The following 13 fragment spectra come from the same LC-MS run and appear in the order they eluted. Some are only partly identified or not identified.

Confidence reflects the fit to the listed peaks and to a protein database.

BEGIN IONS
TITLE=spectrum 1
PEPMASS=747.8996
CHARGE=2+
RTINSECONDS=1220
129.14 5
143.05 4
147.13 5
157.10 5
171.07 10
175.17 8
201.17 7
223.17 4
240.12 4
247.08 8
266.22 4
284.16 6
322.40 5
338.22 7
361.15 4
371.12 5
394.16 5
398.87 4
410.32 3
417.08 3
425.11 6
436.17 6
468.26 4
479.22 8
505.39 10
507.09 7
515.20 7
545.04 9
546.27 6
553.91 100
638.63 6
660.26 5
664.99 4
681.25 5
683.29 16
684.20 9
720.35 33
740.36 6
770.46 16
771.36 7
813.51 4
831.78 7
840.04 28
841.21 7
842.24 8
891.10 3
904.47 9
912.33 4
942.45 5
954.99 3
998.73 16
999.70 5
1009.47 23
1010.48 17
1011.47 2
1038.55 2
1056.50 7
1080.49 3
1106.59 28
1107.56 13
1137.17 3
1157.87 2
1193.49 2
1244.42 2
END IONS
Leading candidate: ISTSPPAASPAPVSGR
Conf.: very high
Other possibilities: -
Assignments: 553.91 = y12++; 1106.59 = y12+; 1009.47 = y11+; 1010.48 = y11+ iso1; 683.29 = y7+; 770.46 = y8+; 1107.56 = y12+ iso1; 505.39 = y11++; 684.20 = y7+ iso1; 545.04 = y12-H2O++; 175.17 = y1+; 201.17 = b2+; 771.36 = y8+ iso1; 515.20 = y5+; 284.16 = b3-H2O+; 157.10 = y1-H2O+; 371.12 = b4-H2O+; 361.15 = a4+; 912.33 = y10+; 468.26 = b5-H2O+; 1193.49 = y13+

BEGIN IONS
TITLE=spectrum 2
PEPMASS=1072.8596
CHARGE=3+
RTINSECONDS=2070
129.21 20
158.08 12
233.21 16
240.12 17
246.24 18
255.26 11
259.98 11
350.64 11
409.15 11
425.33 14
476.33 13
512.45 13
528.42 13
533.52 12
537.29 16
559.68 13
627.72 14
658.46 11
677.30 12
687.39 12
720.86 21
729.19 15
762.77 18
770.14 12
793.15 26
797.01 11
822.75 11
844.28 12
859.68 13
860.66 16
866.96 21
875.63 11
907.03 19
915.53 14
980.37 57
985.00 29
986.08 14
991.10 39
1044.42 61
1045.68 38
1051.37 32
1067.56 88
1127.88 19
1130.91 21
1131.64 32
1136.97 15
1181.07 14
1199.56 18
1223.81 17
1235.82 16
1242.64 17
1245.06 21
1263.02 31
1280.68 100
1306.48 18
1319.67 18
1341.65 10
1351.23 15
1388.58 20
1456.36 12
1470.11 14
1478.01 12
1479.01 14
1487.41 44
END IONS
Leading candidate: FLEKDESIRVTHESSAQEGQSEAPSIDVK
Conf.: very high
Other possibilities: -
Assignments: 1044.42 = b18++; 793.15 = b13++; 1130.91 = y11+; 1245.06 = b22++; 762.77 = b6+; 246.24 = y2+; 1235.82 = b22-H2O++; 1136.97 = b20++; 1479.01 = y27++; 915.53 = b25+++ or b16++; 1470.11 = y27-H2O++; 259.98 = b4++; 658.46 = y6+

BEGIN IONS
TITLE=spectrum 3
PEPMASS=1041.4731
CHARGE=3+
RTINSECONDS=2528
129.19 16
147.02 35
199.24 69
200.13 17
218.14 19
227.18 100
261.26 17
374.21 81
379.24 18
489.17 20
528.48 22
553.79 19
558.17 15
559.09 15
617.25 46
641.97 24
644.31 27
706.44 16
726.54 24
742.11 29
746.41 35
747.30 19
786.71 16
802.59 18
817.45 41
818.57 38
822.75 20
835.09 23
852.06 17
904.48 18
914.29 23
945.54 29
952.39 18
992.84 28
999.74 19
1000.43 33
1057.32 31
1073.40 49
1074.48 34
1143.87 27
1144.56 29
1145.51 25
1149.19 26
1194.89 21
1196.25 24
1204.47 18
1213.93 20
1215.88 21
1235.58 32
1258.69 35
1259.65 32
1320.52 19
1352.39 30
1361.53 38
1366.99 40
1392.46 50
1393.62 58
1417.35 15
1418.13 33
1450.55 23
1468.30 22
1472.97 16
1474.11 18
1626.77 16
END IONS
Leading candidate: LLISM[+15.9949]CQGNRDESQNVNMQQAEQDAQR
Conf.: low
Other possibilities: LLISMCQGNRDESQNVNM[+15.9949]QQAEQDAQR (very low)
The doubt is over which residue is modified.
Assignments (top candidate): 227.18 = b2+; 374.21 = y3+; 199.24 = a2+; 1392.46 = y24++; 1073.40 = y9+; 617.25 = y5+; 817.45 = y7+; 746.41 = y6+; 1074.48 = y9+ iso1; 945.54 = y8+; 1144.56 = b20-H2O++; 489.17 = y4+; 747.30 = y6+ iso1; 1204.47 = y10+

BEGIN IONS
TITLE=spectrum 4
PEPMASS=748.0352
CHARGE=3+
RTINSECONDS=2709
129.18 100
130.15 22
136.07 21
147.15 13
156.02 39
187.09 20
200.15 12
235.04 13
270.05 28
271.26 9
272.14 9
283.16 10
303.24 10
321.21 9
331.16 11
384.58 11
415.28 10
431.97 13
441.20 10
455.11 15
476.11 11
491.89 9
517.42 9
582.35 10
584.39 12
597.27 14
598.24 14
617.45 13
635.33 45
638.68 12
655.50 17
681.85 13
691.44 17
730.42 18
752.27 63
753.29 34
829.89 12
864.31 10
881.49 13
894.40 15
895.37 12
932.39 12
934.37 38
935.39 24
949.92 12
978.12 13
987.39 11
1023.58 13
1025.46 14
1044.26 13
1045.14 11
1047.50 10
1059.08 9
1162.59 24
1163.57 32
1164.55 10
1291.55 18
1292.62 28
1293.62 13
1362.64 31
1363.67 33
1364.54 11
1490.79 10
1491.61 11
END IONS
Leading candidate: YRWLEADLDEAKPANTVNH
Conf.: very high
Other possibilities: -
Assignments: 752.27 = y7+; 156.02 = y1+; 934.37 = b7+; 753.29 = y7+ iso1; 1363.67 = b11+ iso1; 1362.64 = b11+; 270.05 = y2+; 1162.59 = b9+; 935.39 = b7+ iso1; 136.07 = Imm-Y; 1291.55 = b10+; 598.24 = y11++; 681.85 = b11++; 978.12 = b17-H2O++; 1044.26 = b18++; 829.89 = b14++; 987.39 = b17++; 476.11 = y9++; 1491.61 = b12+ iso1; 1047.50 = b8+; 1490.79 = b12+

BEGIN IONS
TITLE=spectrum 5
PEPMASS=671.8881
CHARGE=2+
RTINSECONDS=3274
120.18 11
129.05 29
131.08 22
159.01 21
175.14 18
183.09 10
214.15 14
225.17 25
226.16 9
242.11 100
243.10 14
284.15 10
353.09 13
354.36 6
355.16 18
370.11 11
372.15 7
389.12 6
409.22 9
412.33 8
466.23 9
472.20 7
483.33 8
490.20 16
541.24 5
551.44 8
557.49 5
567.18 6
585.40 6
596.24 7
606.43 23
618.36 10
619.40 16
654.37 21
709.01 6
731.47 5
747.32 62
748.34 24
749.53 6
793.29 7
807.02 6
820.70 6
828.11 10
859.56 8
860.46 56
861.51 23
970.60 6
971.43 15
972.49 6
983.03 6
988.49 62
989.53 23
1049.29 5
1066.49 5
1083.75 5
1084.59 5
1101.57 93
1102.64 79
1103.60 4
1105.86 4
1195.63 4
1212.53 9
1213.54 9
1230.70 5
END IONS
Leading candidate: IQLQIQETLTR
Conf.: very high
Other possibilities: -
Assignments: 242.11 = b2+; 1101.57 = y9+; 1102.64 = y9+ iso1; 988.49 = y8+; 747.32 = y6+; 860.46 = y7+; 225.17 = b2-NH3+; 748.34 = y6+ iso1; 606.43 = y10-H2O++; 861.51 = y7+ iso1; 989.53 = y8+ iso1; 355.16 = b3+; 175.14 = y1+; 490.20 = y4+; 619.40 = y5+; 971.43 = y8-NH3+; 214.15 = a2+; 1212.53 = y10-NH3+; 466.23 = b4-NH3+; 1213.54 = y10-NH3+ iso1; 483.33 = b4+; 551.44 = y9++; 596.24 = b5+; 472.20 = y4-H2O+; 372.15 = y3-NH3+; 970.60 = y8-H2O+; 389.12 = y3+; 972.49 = y8-NH3+ iso1; 1084.59 = y9-NH3+

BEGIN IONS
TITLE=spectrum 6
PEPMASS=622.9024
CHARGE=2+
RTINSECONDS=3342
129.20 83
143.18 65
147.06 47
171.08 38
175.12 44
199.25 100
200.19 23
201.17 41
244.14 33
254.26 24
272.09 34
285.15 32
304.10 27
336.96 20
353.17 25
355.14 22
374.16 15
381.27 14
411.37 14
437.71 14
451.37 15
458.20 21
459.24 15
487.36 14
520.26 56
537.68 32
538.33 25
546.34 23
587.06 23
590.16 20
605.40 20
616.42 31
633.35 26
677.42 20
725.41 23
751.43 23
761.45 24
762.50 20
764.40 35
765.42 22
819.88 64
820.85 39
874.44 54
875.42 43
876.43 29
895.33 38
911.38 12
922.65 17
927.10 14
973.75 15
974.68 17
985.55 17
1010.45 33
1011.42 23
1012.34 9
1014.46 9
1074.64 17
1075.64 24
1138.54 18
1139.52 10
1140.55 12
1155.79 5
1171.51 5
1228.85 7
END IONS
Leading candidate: AVTVLKLPYLK
Conf.: very high
Other possibilities: -
Assignments: 143.18 = a2+; 520.26 = y4+; 874.44 = y7+; 147.06 = y1+; 171.08 = b2+; 272.09 = b3+; 244.14 = a3+; 537.68 = y9++; 633.35 = y5+; 353.17 = b4-H2O+; 761.45 = y6+; 725.41 = b7+; 985.55 = b9+; 1074.64 = y9+; 973.75 = y8+; 437.71 = y7++; 487.36 = y8++; 381.27 = y6++; 1155.79 = y10-H2O+

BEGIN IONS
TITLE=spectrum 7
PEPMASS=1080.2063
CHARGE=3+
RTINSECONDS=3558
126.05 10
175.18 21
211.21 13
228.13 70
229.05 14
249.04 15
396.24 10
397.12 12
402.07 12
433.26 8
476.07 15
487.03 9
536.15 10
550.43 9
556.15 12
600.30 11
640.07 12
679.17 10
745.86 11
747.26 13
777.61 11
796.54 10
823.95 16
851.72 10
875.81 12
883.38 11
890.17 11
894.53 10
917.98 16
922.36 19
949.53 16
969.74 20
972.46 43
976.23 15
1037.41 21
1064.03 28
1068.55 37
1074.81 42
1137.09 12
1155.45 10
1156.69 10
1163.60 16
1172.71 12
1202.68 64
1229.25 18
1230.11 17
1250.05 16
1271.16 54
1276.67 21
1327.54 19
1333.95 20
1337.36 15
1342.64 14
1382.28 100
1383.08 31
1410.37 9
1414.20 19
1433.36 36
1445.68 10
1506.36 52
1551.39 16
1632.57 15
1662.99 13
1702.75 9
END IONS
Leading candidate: VQFTPDEEVLEHITDKQGVTPQSNTAAQR
Conf.: high
Other possibilities: -
Assignments: 1382.28 = y25++; 228.13 = b2+; 1202.68 = y22-H2O++; 1506.36 = y27++; 972.46 = y9+; 1433.36 = b26++; 175.18 = y1+; 1333.95 = y24++; 476.07 = b4+; 747.26 = y7+; 1172.71 = y11+; 851.72 = y16++; 487.03 = y9++

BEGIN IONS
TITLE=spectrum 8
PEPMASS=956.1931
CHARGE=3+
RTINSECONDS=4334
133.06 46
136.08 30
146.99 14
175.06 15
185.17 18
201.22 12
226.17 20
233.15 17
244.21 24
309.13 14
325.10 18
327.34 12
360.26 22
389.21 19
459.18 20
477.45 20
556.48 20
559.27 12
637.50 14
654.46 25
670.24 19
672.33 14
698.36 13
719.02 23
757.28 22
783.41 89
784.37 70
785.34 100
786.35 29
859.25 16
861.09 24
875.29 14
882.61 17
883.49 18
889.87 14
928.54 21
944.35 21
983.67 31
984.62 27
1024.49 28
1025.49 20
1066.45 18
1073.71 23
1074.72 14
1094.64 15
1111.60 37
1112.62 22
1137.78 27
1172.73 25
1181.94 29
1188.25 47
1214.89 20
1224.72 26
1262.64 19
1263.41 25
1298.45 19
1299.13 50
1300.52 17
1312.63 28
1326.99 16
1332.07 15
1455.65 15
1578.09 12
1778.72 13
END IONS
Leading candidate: RQTASQIPAASLTESTLQTVPQVVNVK
Conf.: high
Other possibilities: -
Assignments: 785.34 = b7+; 783.41 = y7+; 1111.60 = y10+ or b11+; 983.67 = y9+; 786.35 = b7+ iso1; 1024.49 = b10+; 1224.72 = y11+ or b12+; 719.02 = b14-H2O++; 360.26 = y3+; 477.45 = b9++; 556.48 = b11++ or y10++; 1025.49 = b10+ iso1; 459.18 = y4+; 882.61 = y8+ or b8+; 1094.64 = y10-NH3+ or b11-NH3+; 672.33 = b6+; 146.99 = y1+

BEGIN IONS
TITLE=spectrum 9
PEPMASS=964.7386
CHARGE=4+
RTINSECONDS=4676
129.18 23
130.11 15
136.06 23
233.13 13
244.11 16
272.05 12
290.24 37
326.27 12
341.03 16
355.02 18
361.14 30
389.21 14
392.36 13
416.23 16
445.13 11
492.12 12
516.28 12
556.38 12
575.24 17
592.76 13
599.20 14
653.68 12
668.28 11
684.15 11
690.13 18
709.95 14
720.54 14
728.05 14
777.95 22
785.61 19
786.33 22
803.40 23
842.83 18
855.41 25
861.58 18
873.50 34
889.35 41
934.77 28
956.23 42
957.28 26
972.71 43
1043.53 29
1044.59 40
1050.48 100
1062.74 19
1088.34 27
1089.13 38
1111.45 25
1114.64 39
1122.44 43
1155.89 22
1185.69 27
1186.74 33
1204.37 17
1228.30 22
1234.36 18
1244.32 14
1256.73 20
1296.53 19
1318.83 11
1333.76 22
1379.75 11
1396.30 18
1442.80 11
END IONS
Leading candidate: SSDAMTDPSVVTPEKAEENPASAATLAAAAVATSTKPIR
Conf.: high
Other possibilities: -
Assignments: 1050.48 = y32+++; 972.71 = y9+; 1122.44 = b22++ or y34+++; 956.23 = y29+++; 889.35 = y27+++; 1114.64 = y11+; 290.24 = b3+; 873.50 = y8+; 361.14 = b4+; 1043.53 = y10+ or b20++; 934.77 = y20++; 1185.69 = y12+; 855.41 = y8-H2O+; 1228.30 = y37+++ or b38+++; 1256.73 = y13+; 575.24 = b6-H2O+; 1244.32 = b25++; 272.05 = b3-H2O+; 492.12 = b5+; 1442.80 = b30++

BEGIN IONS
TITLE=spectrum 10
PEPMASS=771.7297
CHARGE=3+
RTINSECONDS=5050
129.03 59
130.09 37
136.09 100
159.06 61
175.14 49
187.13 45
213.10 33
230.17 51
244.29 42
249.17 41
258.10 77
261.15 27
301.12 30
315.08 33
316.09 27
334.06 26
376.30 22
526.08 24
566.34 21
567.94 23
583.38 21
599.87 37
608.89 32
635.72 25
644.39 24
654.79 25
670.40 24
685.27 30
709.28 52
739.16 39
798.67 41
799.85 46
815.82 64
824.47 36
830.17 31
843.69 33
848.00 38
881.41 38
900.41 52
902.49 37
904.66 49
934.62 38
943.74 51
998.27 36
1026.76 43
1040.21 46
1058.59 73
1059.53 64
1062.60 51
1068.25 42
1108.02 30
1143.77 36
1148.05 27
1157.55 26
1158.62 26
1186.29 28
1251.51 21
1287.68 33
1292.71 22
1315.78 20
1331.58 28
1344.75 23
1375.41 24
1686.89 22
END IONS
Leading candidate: WAGLSIGQDVEVGVYTFDKTK
Conf.: very high
Other possibilities: -
Assignments: 136.09 = Imm-Y; 258.10 = b2+; 1058.59 = y9+; 159.06 = Imm-W; 129.03 = y1-H2O+; 900.41 = y16++; 230.17 = a2+; 943.74 = y17++; 739.16 = y6+; 902.49 = y7+; 315.08 = b3+; 843.69 = y15++; 685.27 = b7+; 1157.55 = y10+; 376.30 = y3+

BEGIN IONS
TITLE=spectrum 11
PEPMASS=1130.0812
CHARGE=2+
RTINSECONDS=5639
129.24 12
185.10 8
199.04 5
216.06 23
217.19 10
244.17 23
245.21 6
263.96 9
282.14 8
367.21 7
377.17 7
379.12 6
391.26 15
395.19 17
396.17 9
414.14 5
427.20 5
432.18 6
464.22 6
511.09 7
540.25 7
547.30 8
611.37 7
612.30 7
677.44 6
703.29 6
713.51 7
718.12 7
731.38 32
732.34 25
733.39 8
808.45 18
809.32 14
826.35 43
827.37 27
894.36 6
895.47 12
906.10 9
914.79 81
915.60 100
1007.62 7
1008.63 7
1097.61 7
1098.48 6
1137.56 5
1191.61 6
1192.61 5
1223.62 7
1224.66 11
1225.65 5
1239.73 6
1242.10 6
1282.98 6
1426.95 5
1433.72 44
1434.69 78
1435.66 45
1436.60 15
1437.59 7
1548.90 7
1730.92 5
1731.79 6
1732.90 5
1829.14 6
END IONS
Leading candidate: SQTDPPSIPISELYPSGVFPK
Conf.: very high
Other possibilities: -
Assignments: 914.79 = y17++; 1433.72 = y13+; 826.35 = b8+; 731.38 = y7+; 827.37 = b8+ iso1; 216.06 = b2+; 244.17 = y2+; 808.45 = b8-H2O+ or y15-H2O++; 391.26 = y3+; 895.47 = a9+; 1224.66 = a12+; 547.30 = y5+; 511.09 = b5-H2O+; 1223.62 = y11+; 1007.62 = y9+; 1731.79 = y16+ iso1; 894.36 = y8+; 432.18 = b4+; 1730.92 = y16+; 199.04 = b2-NH3+; 414.14 = b4-H2O+

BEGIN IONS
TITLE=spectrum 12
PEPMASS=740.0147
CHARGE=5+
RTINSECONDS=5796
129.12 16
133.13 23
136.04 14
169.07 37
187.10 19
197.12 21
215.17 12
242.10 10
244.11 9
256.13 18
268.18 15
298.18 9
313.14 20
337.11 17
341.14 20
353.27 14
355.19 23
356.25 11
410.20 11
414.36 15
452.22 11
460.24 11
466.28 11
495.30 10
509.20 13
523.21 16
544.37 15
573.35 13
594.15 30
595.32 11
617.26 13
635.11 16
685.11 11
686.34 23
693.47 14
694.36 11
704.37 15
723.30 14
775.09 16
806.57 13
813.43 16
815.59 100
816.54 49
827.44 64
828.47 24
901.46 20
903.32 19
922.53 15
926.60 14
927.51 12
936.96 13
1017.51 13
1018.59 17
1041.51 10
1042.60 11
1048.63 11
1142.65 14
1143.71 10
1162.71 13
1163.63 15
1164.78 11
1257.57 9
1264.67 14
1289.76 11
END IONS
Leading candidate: SAPVPVTAPTPAVSVPSPAVAAVPSGVFTDVPISNIRK
Conf.: high
Other possibilities: -
Assignments: 815.59 = y15++; 827.44 = y7+; 828.47 = y7+ iso1; 355.19 = b4+; 256.13 = b3+; 1018.59 = b11+; 337.11 = b4-H2O+; 775.09 = y23+++; 129.12 = y1-H2O+; 414.36 = y7++; 1142.65 = y10+; 723.30 = b8+; 926.60 = y8+; 617.26 = y5+; 452.22 = b5+; 1289.76 = y11+; 1041.51 = y9+; 1143.71 = y10+ iso1

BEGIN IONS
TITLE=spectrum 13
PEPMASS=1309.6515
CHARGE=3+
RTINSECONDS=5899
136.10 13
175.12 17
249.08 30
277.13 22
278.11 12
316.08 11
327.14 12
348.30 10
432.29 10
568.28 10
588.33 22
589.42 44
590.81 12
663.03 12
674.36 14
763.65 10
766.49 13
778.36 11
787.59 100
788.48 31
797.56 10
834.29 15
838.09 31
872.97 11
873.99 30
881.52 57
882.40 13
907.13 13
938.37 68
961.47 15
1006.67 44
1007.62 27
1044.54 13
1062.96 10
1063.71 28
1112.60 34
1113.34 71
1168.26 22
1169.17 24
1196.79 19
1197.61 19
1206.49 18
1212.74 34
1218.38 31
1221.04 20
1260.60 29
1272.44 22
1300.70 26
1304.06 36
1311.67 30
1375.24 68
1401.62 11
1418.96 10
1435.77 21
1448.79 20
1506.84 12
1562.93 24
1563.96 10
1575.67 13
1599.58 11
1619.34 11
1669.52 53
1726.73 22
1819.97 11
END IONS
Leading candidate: IYAEDPDNNFMPGAGPLLHLSTPPSDVFTRIETGVR
Conf.: high
Other possibilities: -
Assignments: 787.59 = y14++; 938.37 = y17++; 881.52 = y16++; 1006.67 = y18++; 589.42 = y10++; 1304.06 = precursor-H2O+++; 1112.60 = y31+++; 838.09 = y15++; 249.08 = a2+; 1260.60 = y24++; 1168.26 = y21++; 277.13 = b2+; 1196.79 = y22++; 175.12 = y1+; 674.36 = y6+; 1575.67 = b15-NH3+; 136.10 = Imm-Y; 432.29 = y4+; 348.30 = b3+; 1062.96 = y19++

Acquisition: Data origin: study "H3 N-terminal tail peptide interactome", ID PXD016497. The biological source of the sample is Xenopus laevis. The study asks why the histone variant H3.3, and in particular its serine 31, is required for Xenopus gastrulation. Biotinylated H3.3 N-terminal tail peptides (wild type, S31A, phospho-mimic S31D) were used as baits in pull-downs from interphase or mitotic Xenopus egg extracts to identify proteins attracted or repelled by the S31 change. Experimental condition: material: egg extract; extract: biotinylated H3.3 N-terminal tail peptide pull-down, streptavidin beads. Digest: trypsin. Acquisition details: instrument Orbitrap Fusion, fragmentation HCD. Expect fragment mass errors of up to 0.5 m/z.